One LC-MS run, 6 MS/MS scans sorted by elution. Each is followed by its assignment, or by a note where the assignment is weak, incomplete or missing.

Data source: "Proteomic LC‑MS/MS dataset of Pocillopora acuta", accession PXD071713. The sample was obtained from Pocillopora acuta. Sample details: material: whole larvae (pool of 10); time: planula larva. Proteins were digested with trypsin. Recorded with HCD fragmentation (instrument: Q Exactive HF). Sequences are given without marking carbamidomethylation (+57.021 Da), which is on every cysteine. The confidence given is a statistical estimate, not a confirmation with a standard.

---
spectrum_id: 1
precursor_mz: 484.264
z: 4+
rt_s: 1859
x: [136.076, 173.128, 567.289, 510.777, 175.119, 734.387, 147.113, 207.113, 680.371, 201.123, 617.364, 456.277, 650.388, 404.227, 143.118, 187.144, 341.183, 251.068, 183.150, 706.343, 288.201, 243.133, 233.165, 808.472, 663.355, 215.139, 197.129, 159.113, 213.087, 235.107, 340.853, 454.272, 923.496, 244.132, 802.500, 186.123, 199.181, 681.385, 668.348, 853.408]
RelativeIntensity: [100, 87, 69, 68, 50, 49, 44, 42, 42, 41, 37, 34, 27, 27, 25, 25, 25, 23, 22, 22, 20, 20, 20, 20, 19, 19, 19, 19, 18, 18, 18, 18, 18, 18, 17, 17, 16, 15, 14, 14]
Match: AVKDAIDSLPDKLYGATR with an M+1 precursor
Assignment confidence: 90%
Next best: none in contention
Labelled peaks:
  175.12 y1
  404.23 y4
  567.29 y5
  680.37 y6
  808.47 y7
  923.50 y8
  510.78 y9++
  340.85 y9+++
  668.35 y12++
  143.12 a2
  341.18 int. PDK
  136.08 imm. Y

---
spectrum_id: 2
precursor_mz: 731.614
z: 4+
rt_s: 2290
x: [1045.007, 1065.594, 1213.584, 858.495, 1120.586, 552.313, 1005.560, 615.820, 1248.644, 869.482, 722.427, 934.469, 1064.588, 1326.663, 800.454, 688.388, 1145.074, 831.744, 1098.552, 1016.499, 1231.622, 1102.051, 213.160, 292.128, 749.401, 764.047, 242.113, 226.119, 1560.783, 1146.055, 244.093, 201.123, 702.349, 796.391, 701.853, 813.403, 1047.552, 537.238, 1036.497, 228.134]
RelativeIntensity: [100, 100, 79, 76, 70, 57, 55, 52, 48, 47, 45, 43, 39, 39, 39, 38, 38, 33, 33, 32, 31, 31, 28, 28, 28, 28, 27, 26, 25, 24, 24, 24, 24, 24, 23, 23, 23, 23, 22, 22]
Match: GTTGLGFSIGGGKDNPHIDNDFGIYITR with an M+1 precursor
Assignment confidence: 90%
Next best: none in contention
Labelled peaks:
  552.31 y4
  722.43 y6
  869.48 y7
  1098.55 y9
  1213.58 y10
  1326.66 y11
  1560.78 y13
  1016.50 y18++
  1045.01 y19++
  1145.07 y21++
  831.74 y23+++
  1248.64 b14
  1036.50 y19-NH3++
  242.11 b3-H2O
  615.82 b14-H2O++
  201.12 int. SI
  228.13 int. GLG
  292.13 int. GFS

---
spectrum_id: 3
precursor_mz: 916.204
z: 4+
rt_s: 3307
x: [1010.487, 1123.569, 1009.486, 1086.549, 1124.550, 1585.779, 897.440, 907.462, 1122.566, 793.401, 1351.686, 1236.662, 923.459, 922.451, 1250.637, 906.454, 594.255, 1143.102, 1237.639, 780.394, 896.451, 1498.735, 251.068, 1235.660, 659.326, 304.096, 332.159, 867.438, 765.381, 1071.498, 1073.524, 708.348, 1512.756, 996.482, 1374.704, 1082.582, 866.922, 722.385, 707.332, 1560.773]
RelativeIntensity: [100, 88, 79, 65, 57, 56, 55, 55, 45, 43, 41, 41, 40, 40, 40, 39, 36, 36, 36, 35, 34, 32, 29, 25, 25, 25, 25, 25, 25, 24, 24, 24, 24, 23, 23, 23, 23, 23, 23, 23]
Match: QQDDDAVAGLFSQIGELYVVHHIWAYEDLATR with an M+2 precursor
Assignment confidence: 60%
Next best: none in contention
Labelled peaks:
  867.44 y7
  1124.55 y9
  1237.64 y10
  1374.70 y11
  1086.55 y18++
  1143.10 y19++
  1250.64 y21++

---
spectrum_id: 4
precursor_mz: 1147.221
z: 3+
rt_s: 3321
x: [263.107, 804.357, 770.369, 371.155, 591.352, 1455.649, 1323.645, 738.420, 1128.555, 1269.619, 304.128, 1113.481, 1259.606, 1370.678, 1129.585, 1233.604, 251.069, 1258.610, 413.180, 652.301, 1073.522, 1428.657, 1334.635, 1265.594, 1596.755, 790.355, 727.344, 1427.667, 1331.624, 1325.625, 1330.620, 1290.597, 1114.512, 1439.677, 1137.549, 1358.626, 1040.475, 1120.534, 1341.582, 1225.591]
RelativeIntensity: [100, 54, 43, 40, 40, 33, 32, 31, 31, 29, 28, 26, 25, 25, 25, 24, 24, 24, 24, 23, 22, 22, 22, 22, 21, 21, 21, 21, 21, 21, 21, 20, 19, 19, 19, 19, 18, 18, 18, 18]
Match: DFHYQVLSQGSSPLAFLEEHIENYVECVK with an M+1 precursor
Assignment confidence: 45%
Next best: none in contention
Labelled peaks:
  1040.48 y8
  1290.60 y10
  263.11 b2
  790.36 b6
  1259.61 y22-H2O++
  1331.62 b12-H2O
  1428.66 b13-H2O

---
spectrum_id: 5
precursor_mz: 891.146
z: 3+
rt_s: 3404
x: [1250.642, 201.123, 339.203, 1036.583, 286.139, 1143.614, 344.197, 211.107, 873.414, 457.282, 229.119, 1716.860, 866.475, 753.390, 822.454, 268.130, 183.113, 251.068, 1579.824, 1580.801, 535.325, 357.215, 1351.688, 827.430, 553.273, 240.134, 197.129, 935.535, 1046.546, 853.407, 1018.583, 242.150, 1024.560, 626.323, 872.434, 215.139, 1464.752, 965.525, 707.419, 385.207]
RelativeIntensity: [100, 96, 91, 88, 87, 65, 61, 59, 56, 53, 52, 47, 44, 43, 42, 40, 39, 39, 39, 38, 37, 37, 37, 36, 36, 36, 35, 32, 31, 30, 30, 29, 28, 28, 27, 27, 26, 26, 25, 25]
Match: EVGVPVFIIHDLTPEFNEVFQIK with an M+1 precursor
Assignment confidence: 90%
Next best: none in contention
Labelled peaks:
  535.33 y4
  1250.64 y10
  1351.69 y11
  1716.86 y14
  1143.61 y19++
  229.12 b2
  286.14 b3
  385.21 b4
  211.11 b2-H2O
  268.13 b3-H2O
  201.12 a2
  357.22 a4
  197.13 int. VP
  215.14 int. LT
  242.15 int. QI
  344.20 int. PVF
  457.28 int. PVFI

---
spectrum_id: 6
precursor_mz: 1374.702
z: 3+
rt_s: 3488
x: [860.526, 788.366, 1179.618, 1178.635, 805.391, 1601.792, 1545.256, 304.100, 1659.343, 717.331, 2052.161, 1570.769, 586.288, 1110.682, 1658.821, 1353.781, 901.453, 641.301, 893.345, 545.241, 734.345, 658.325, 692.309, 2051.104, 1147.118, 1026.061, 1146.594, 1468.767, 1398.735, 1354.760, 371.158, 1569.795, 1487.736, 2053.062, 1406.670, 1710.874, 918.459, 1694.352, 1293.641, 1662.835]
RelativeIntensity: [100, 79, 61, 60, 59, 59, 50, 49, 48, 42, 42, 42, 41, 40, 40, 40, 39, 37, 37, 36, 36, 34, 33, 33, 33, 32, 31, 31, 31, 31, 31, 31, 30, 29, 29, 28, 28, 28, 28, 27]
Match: FLLDNMAIIDFQDLDGM[+15.9949]TPLMAAVDKDHLPTAAFLLK with an M+2 precursor
Assignment confidence: 90%
Next best: none in contention
Labelled peaks:
  860.53 y8
  1110.68 y10
  1353.78 y12
  2051.10 y19
  1026.06 y19++
  1178.64 y22++
  1487.74 y27++
  1545.26 y28++
  1601.79 y29++
  734.35 b6
  805.39 b7
  918.46 b8
  1146.59 b10
  1293.64 b11
  1569.80 y29-CH4SO++
  586.29 b5-NH3
  717.33 b6-NH3
  788.37 b7-NH3
  901.45 b8-NH3